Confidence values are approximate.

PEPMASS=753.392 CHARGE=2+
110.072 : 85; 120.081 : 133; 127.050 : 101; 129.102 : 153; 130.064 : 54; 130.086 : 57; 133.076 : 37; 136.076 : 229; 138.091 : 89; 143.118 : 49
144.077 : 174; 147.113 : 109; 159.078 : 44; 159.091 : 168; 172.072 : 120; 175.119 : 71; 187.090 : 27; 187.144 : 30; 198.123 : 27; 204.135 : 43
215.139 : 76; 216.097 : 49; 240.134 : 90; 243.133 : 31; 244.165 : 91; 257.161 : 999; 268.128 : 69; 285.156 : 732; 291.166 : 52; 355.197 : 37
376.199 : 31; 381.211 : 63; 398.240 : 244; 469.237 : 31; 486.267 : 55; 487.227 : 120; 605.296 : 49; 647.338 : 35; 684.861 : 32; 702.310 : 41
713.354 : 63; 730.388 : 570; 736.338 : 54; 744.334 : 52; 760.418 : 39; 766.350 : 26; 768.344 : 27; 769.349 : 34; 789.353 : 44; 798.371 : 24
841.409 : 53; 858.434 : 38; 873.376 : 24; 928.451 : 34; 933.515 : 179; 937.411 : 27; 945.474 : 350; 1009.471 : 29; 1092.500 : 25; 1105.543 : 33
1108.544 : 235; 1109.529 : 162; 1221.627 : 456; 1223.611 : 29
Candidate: [Carbamidomethyl]-NILYSQPFNQPK
Chance of being right: 70%
Neutral mass: 1504.769 Da
Fragment ions: 147.11: y1, 244.17: y2, 486.27: y4, 730.39: y6, 945.47: y8, 1108.54: y9, 1221.63: y10, 172.07: b1, 285.16: b2, 398.24: b3, 129.10: y1-H2O, 130.09: y1-NH3, 355.20: y3-NH3, 469.24: y4-NH3, 928.45: y8-NH3, 268.13: b2-NH3, 381.21: b3-NH3, 144.08: a1, 257.16: a2, 216.10: int SQ, 487.23: int QPFN, 120.08: immonium F, 136.08: immonium Y

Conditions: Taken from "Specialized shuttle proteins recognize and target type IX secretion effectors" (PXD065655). Species: Flavobacterium johnsoniae. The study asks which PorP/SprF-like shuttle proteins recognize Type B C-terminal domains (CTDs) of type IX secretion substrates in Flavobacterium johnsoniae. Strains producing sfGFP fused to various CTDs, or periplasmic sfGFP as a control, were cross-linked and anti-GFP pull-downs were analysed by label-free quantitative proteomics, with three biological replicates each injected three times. Recorded for this sample: strain: CJ1827 (streptomycin-resistant derivative of ATCC 17061); material: cell lysate; medium: Casitone Yeast Extract (CYE); extract: anti-GFP co-immunoprecipitation after DSSO cross-linking. Protease for the digest: trypsin. Instrument used: Q Exactive Plus. Peaks come from MaxQuant's processed lists, in which most multiply charged fragments are given as 1+.